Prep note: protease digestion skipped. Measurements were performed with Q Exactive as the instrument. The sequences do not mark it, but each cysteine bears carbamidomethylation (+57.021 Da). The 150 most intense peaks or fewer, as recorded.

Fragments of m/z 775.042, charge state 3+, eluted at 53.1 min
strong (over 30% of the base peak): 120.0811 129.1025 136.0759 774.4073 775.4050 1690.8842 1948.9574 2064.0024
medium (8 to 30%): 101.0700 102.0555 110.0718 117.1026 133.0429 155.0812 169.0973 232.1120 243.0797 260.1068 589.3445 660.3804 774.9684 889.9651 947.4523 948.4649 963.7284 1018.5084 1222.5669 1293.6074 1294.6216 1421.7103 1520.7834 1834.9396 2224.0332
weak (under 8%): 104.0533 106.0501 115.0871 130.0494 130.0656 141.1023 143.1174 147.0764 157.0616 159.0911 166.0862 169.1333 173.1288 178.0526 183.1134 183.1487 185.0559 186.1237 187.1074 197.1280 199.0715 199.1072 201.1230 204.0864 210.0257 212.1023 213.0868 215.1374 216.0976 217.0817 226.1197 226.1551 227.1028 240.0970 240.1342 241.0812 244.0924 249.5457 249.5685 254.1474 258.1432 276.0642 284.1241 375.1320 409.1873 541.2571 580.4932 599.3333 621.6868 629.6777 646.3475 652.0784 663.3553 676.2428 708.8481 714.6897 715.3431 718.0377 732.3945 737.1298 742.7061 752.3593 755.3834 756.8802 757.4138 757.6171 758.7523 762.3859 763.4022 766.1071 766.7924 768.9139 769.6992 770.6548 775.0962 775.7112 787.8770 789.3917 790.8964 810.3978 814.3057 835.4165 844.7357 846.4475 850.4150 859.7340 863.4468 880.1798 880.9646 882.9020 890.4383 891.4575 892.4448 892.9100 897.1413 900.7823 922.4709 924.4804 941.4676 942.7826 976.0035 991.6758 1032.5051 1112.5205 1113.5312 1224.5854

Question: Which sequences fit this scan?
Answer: VCDNGSGLVKAGFAGDDAPRAVF
Chance of being right: 99%
Next best: -

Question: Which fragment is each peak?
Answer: 120.0811 (F immonium), 133.0429 (C(cam) immonium), 141.1023 (internal AP-28), 166.0862 (y1), 169.0973 (internal AP), 232.1120 (a2), 240.1342 (internal SGL-18), 244.0924 (internal AGD), 258.1432 (internal SGL), 260.1068 (b2), 276.0642 (internal CD), 284.1241 (internal DAP), 375.1320 (b3), 589.3445 (y5), 660.3804 (y6), 890.4383 (y8), 947.4523 (y9), 1032.5051 (y21(2+)), 1112.5205 (y22(2+)), 1222.5669 (y12), 1293.6074 (y13), 1294.6216 (y13+i), 1421.7103 (y14), 1520.7834 (y15), 1690.8842 (y17), 1834.9396 (y19), 1948.9574 (y20), 2064.0024 (y21), 2224.0332 (y22)

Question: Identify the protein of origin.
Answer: Actin, alpha skeletal muscle (Acta1, P68134), residues 11 to 33; it is shared, with other genes numbering 1.